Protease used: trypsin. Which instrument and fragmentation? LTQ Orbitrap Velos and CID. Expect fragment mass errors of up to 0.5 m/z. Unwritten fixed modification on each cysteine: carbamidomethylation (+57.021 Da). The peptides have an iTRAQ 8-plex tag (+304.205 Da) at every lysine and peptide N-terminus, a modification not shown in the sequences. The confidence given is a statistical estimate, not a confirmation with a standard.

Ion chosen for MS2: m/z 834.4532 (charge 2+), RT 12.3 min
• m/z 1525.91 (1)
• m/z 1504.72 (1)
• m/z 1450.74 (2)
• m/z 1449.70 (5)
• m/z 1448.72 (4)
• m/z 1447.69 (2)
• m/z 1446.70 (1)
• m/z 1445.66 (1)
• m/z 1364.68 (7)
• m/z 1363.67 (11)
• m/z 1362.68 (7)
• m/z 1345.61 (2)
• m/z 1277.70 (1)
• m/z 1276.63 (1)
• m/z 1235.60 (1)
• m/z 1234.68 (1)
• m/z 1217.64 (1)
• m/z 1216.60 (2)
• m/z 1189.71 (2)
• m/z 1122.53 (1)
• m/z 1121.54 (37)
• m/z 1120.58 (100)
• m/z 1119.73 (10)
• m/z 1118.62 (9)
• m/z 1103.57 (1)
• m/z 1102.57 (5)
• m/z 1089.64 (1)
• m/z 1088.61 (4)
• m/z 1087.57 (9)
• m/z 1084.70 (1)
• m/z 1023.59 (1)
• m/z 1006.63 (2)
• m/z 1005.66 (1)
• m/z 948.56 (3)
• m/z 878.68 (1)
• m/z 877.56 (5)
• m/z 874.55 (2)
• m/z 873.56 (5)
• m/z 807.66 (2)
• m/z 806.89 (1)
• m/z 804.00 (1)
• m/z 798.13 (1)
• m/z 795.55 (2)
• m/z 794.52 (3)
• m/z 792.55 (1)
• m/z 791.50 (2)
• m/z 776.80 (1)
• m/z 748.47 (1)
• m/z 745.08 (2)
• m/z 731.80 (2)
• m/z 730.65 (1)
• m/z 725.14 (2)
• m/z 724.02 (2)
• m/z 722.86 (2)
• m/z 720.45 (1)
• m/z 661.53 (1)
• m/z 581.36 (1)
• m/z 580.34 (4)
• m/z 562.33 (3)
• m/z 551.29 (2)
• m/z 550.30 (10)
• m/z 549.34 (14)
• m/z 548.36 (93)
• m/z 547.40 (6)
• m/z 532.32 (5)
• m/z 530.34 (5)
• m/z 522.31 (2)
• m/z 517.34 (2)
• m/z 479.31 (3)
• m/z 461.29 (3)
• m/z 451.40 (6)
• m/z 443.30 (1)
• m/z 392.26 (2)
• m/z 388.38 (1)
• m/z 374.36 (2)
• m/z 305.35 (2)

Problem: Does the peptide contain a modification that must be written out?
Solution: Nope.

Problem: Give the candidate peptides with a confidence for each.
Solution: SSAPTEAGDPK
Match probability: 99%

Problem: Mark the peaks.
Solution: 548.36 is y2 +PK, 791.50 is y5 +AGD, 1118.62 is y8 +PTE, 479.31 is b2 +SS, 550.30 is b3 +A, 877.56 is b6 +PTE, 948.56 is b7 +A, 1120.58 is b9 +GD, 530.34 is y2-H2O, 461.29 is b2-H2O, 532.32 is b3-H2O, 1102.57 is b9-H2O, 549.34 is y2 iso1, 551.29 is b3 iso1, 792.55 is y5 iso1, 878.68 is b6 iso1, 1103.57 is b9-H2O iso1, 1121.54 is b9 iso1

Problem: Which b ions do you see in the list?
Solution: b2, b3, b6, b7 and b9.

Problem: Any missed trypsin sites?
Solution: None present.